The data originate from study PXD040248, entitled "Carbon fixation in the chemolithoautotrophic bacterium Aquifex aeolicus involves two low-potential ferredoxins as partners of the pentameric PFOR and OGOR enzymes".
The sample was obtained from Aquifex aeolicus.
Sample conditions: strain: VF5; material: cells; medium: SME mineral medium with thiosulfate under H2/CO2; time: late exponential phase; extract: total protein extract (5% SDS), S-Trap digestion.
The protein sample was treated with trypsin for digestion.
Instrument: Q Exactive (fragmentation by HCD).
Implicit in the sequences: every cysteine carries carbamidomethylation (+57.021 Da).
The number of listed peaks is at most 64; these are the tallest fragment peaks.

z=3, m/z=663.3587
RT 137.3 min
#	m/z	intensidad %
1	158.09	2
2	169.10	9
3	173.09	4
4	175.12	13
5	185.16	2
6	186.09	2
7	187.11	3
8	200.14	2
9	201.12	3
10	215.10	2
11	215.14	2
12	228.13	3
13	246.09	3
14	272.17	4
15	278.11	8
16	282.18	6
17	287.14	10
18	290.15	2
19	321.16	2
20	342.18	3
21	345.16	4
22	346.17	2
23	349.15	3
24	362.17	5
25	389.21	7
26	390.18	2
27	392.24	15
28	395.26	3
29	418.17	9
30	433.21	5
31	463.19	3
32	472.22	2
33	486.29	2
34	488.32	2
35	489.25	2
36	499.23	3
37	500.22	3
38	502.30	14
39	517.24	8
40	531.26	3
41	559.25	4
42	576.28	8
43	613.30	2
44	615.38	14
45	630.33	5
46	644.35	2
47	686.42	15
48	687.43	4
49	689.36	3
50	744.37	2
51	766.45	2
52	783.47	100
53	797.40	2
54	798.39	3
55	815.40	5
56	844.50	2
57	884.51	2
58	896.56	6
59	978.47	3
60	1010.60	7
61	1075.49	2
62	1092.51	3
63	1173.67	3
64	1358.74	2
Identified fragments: {"y1-NH3": 158.09, "internal-PA": 169.10, "b2": 173.09, "y1": 175.12, "internal-AN": 186.09, "internal-VD-CO": 187.11, "internal-NL-CO": 200.14, "internal-VD": 215.10, "internal-NL": 228.13, "internal-NM": 246.09, "internal-YN": 278.11, "internal-LPA": 282.18, "b3": 287.14, "y2": 290.15, "internal-NMV": 345.16, "internal-AYN": 349.15, "y3": 389.21, "a4": 390.18, "y7++": 392.24, "internal-LPAI": 395.26, "b4": 418.17, "a5": 489.25, "b5-H2O": 499.23, "b5-NH3": 500.22, "y4": 502.30, "b5": 517.24, "b6-NH3": 613.30, "y5": 615.38, "b6": 630.33, "y6": 686.42, "b8": 744.37, "y7-NH3": 766.45, "y7": 783.47, "b9-H2O": 797.40, "b9": 815.40, "y8": 896.56, "b10": 978.47, "y9": 1010.60, "b11-NH3": 1075.49, "b11": 1092.51, "y10": 1173.67, "y13": 1358.74}
Rank 1: TANMVIGGAYNLPAIIVDR
Estimated probability: 99%
Precursor error: -0.9 ppm; Share of listed intensity explained: 82%; Backbone bonds with an ion: 16 of 18; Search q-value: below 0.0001; Neutral mass: 1987.054 Da